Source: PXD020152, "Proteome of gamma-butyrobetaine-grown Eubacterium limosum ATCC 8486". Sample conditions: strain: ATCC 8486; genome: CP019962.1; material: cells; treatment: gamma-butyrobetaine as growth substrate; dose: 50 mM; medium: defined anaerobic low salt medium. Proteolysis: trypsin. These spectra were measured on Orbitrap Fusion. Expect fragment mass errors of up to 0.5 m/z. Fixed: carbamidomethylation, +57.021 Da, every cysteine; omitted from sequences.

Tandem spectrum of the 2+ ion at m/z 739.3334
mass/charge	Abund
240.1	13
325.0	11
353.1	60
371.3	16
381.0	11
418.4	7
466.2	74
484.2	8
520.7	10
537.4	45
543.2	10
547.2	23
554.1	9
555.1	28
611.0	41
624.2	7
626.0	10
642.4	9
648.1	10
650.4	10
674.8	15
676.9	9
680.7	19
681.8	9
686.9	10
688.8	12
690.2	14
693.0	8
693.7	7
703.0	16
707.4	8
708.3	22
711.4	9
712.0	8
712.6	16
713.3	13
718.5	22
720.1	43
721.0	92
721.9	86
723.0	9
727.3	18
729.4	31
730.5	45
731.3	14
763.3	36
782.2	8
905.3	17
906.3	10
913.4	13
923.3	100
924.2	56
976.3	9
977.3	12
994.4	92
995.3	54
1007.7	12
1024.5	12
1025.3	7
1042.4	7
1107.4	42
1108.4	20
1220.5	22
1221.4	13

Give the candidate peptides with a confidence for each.
EQILACDTEENR
Reliability: 99%
Other contenders: -

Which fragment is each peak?
b2-H2O: 240.1
b3-H2O: 353.1
b4-H2O: 466.2
b4: 484.2
y4: 547.2
b5: 555.1
y10^2+: 611.0
y5: 648.1
y11^2+: 674.8
p-H2O^2+: 730.5
y6: 763.3
y7-H2O: 905.3
y7-H2O M+1: 906.3
b8-H2O: 913.4
y7: 923.3
y7 M+1: 924.2
y8-H2O: 976.3
y8-NH3: 977.3
y8: 994.4
y8 M+1: 995.3
b9-H2O: 1042.4
y9: 1107.4
y9 M+1: 1108.4
y10: 1220.5
y10 M+1: 1221.4

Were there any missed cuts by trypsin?
No missed cleavages.

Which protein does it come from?
DNA repair exonuclease (PTZ04_11285, A0ABT5UPH1), residues 260 to 271 (other genes whose proteins hold it: 2).